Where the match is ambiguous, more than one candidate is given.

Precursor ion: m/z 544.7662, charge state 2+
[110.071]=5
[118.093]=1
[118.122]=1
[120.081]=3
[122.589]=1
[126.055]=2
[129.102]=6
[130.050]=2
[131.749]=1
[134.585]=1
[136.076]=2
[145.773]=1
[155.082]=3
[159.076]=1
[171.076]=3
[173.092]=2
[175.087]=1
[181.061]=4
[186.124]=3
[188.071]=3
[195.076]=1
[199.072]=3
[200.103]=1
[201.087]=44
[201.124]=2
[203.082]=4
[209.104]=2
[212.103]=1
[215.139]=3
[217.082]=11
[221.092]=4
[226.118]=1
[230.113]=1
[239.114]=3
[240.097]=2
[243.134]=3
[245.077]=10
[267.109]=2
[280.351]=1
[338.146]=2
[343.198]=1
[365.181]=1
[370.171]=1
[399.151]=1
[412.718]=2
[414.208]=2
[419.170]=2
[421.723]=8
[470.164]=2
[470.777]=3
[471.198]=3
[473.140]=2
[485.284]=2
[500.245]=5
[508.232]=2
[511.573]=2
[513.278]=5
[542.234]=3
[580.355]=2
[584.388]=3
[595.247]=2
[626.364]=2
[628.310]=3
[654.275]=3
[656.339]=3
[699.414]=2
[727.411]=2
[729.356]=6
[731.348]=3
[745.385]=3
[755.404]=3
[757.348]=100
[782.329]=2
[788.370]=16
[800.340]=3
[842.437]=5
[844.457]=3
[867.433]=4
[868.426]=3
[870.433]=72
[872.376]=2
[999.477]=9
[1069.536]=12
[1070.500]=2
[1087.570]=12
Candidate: DEVRQEIEA
Probability correct: 0.99
Mods: none; Elemental formula: C44H73N13O19; Monoisotopic mass: 1087.5146 Da; Explained intensity: 60%; Bonds covered: 7 of 8; Protein's organism: Homo sapiens; Observed mass: 1087.518 Da; Order taken from the database: D1-E2
Fragment annotation: {"y6": 745.39, "y7": 844.46, "b2": 245.08, "b4": 500.25, "b5": 628.31, "b6": 757.35, "b7": 870.43, "b8": 999.48, "y2-H2O": 201.09, "b6-H2O(2+)": 370.17, "a2": 217.08, "a6": 729.36, "a7": 842.44, "internal-EI-CO": 215.14, "internal-EI": 243.13, "internal-RQE": 414.21, "internal-EVRQ": 513.28}

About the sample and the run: Sample source (organism): Homo sapiens. The sample: material: primary tumor tissue (large intestine); clinical group: colorectal adenocarcinoma; extract: HLA class I peptides (W6/32 immunoprecipitation). The spectra come from peptides that were not subjected to protease digestion. The instrument used was Orbitrap Ascend.